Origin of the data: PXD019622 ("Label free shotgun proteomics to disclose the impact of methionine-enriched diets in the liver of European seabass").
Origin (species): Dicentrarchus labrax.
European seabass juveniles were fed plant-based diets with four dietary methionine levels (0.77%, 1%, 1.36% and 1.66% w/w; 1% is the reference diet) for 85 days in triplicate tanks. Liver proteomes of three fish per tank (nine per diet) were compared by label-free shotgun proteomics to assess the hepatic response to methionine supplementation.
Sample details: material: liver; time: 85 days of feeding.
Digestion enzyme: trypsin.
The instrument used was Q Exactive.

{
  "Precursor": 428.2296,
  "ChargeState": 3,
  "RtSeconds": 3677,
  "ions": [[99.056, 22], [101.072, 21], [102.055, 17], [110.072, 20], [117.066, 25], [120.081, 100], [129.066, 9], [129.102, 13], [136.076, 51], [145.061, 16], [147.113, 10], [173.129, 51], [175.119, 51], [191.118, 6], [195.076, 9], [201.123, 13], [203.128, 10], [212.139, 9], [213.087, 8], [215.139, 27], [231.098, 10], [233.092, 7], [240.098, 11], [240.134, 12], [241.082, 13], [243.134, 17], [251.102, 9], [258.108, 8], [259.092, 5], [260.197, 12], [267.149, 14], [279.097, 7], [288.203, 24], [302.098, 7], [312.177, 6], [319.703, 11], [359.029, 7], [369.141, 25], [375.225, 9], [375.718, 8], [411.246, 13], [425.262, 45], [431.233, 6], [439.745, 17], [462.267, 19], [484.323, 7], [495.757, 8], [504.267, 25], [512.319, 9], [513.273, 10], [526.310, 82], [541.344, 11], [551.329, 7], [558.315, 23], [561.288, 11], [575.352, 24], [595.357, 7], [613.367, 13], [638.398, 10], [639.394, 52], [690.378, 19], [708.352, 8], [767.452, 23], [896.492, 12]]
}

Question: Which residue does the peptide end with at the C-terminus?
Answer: Residue: arginine (R).

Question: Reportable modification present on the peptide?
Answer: No modification to report.

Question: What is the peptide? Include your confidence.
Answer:
  GSLEEQLTHIR (99%)

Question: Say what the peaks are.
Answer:
101.072  imm. Q
102.055  imm. E
110.072  imm. H
117.066  a2
145.061  b2
175.119  y1
240.134  b3-18
288.203  y2
375.225  y6-18^2+
375.718  y6-17^2+
425.262  y3
439.745  y7-18^2+
504.267  y8-18^2+
513.273  y8^2+
526.310  y4
639.394  y5
767.452  y6
896.492  y7

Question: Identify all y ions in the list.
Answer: y1, y2, y3, y4, y5, y6, y7 and y8.